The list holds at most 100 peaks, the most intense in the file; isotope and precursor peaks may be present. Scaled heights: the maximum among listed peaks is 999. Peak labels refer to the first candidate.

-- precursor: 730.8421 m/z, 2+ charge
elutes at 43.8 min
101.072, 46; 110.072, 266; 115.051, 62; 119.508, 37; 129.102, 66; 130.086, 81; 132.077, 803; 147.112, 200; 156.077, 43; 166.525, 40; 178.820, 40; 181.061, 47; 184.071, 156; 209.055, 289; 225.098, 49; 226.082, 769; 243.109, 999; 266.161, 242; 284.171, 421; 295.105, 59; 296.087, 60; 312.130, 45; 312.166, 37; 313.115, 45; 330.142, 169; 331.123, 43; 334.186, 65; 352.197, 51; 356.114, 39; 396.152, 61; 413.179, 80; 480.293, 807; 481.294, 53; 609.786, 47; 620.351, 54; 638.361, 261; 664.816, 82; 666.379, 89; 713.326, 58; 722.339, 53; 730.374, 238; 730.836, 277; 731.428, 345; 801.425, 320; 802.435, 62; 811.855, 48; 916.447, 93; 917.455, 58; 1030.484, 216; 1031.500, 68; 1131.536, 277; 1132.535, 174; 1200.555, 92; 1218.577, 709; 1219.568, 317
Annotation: b2 (243.109), y4 (480.293), b2-NH3 (226.082), y11 (1218.577), y2 (284.171), y7 (801.425), parent²⁺ (730.836), y10 (1131.536), imm(H) (110.072), y6 (638.361), y2-H2O (266.161), y9 (1030.484), y1 (147.112), y10+i (1132.535), b3 (330.142), y8 (916.447), y11-H2O (1200.555), y12-H2O²⁺ (664.816), y1-NH3 (130.086), b4-H2O (413.179), y1-H2O (129.102), int. PVH (334.186), y7+i (802.435), y8+i (917.455), y6-H2O (620.351), parent-NH3²⁺ (722.339), y4+i (481.294), b2-H2O (225.098), y11²⁺ (609.786), imm(Q) (101.072), b3-NH3 (313.115), b3-H2O (312.130), int. TND (331.123)
Suggested sequence: NQSTNDYGTPVHK
Confidence: 99%
Mods: none; Elemental formula: C61H93N19O23; Calculated monoisotopic mass: 1459.6692 Da; Mass error: +0.3 ppm; Protein: K Homology domain-containing protein (TRIADDRAFT_53440, B3RP85); Observed mass: 1459.670 Da; Order not fixed by the main ion series: N1-Q2, G8-T9, P10-V11

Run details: Species: Trichoplax sp. H2. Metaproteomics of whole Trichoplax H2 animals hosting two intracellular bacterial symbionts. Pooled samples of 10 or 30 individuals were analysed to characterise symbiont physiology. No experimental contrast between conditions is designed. Recorded for this sample: material: whole animals. Cleavage enzyme: trypsin. Instrument: Q Exactive; fragmentation: HCD.